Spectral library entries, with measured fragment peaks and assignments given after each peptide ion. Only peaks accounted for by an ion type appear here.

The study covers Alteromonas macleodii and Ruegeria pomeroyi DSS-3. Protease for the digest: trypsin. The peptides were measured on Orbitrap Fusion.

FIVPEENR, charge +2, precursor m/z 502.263
-----
'158.092' '2' <y1-NH3>
'175.119' '9' <y1>
'197.128' '1' <internal VP>
'199.107' '3' <internal PE-CO>
'227.102' '5' <internal PE>
'233.164' '85' <a2>
'261.159' '52' <b2>
'272.136' '3' <y2-NH3>
'289.161' '14' <y2>
'322.653' '27' <y5++>
'356.144' '3' <internal PEE>
'360.227' '2' <b3>
'372.187' '2' <y6++>
'401.176' '1' <y3-NH3>
'418.204' '11' <y3>
'470.188' '2' <internal PEEN>
'547.247' '8' <y4>
'626.289' '1' <y5-H2O>
'627.273' '7' <y5-NH3>
'644.298' '100' <y5>
'726.342' '2' <y6-NH3>
'743.367' '36' <y6>
'856.449' '2' <y7>
-----
ID confidence: almost certain, 99%

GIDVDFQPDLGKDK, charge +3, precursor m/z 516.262
-----
'153.102' '13' <b2-H2O>
'171.113' '33' <b2>
'187.107' '67' <y3-NH3++>
'262.139' '19' <y2>
'286.138' '19' <b3>
'330.129' '47' <internal DVD>
'383.194' '6' <internal PDLG>
'391.161' '7' <internal DFQ>
'414.234' '6' <internal DLGK>
'442.230' '9' <y8-NH3++>
'447.257' '12' <y4>
'560.339' '31' <y5>
'626.313' '9' <internal PDLGKD>
'675.369' '9' <y6>
'754.402' '8' <y7-H2O>
'772.419' '100' <y7>
'883.450' '16' <y8-NH3>
'1047.548' '8' <y9>
'1162.578' '11' <y10>
-----
ID confidence: almost certain, 99%

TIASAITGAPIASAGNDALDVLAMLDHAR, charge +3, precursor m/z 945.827
-----
'159.076' '18' <internal AS>
'175.118' '25' <y1>
'183.149' '43' <internal PI-CO>
'185.127' '8' <internal IA>
'187.144' '100' <a2>
'197.127' '16' <b2-H2O>
'211.143' '31' <internal PI>
'212.102' '17' <internal ASA-H2O>
'215.138' '57' <b2>
'230.112' '22' <internal ASA>
'246.155' '21' <y2>
'254.148' '7' <internal IAS-H2O>
'268.163' '8' <b3-H2O>
'272.159' '8' <internal IAS>
'282.180' '29' <internal API>
'286.175' '30' <b3>
'343.196' '20' <internal IASA>
'355.196' '42' <b4-H2O>
'369.211' '17' <internal PIAS>
'373.205' '8' <b4>
'383.212' '63' <y3>
'426.234' '56' <b5-H2O>
'440.249' '19' <internal PIASA>
'444.243' '31' <b5>
'498.240' '16' <y4>
'557.327' '7' <b6>
'611.320' '26' <y5>
'742.361' '23' <y6>
'813.398' '45' <y7>
'920.447' '18' <y18++>
'926.479' '42' <y8>
'1017.009' '15' <y20-NH3++>
'1025.538' '84' <y9>
'1061.031' '12' <y21++>
'1089.548' '14' <y22++>
'1140.580' '51' <y10>
'1253.659' '28' <y11>
'1324.695' '23' <y12>
'1439.732' '16' <y13>
'1553.769' '15' <y14>
'1610.800' '42' <y15>
'1768.878' '28' <y17>
'1839.884' '20' <y18>
-----
ID confidence: almost certain, 99%

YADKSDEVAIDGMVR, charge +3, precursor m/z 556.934
-----
'157.133' '18' <internal AI-CO>
'158.092' '5' <y1-NH3>
'175.119' '24' <y1>
'185.128' '5' <internal AI>
'189.069' '3' <internal GM>
'201.123' '6' <internal EV-CO>
'203.066' '3' <internal SD>
'207.112' '16' <a2>
'229.118' '6' <internal EV>
'235.107' '9' <b2>
'244.129' '6' <internal DK>
'257.160' '11' <y2-NH3>
'274.187' '6' <y2>
'286.139' '4' <internal IDG>
'300.155' '2' <internal EVA>
'304.096' '8' <internal DGM>
'315.165' '3' <internal ADK>
'332.107' '5' <internal SDE>
'350.134' '4' <b3>
'405.168' '4' <b7++>
'405.227' '3' <y3>
'431.178' '3' <internal SDEV>
'445.222' '2' <y4-NH3>
'446.190' '2' <b8-NH3++>
'462.249' '90' <y4>
'478.226' '3' <b4>
'547.244' '2' <b5-H2O>
'559.267' '6' <y5-H2O>
'560.251' '5' <y5-NH3>
'565.259' '2' <b5>
'577.275' '100' <y5>
'680.287' '6' <b6>
'690.359' '42' <y6>
'761.396' '36' <y7>
'791.317' '3' <b7-H2O>
'809.329' '39' <b7>
'860.460' '3' <y8>
'908.394' '14' <b8>
'951.441' '2' <a9>
'961.423' '3' <b9-H2O>
'979.435' '15' <b9>
-----
ID confidence: almost certain, 99%

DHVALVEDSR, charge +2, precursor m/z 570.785
-----
'158.092' '3' <y1-NH3>
'175.119' '7' <y1>
'185.128' '1' <internal AL>
'209.140' '2' <internal HV-CO>
'225.098' '14' <a2>
'235.082' '12' <b2-H2O>
'237.134' '3' <internal HV>
'253.093' '100' <b2>
'262.151' '50' <y2>
'284.196' '3' <internal VAL>
'334.150' '7' <b3-H2O>
'352.161' '30' <b3>
'377.177' '4' <y3>
'405.189' '3' <b4-H2O>
'423.199' '14' <b4>
'489.195' '2' <y4-NH3>
'506.219' '4' <y4>
'536.281' '5' <b5>
'605.288' '10' <y5>
'635.352' '1' <b6>
'718.373' '14' <y6>
'789.409' '53' <y7>
'888.477' '34' <y8>
-----
ID confidence: almost certain, 99%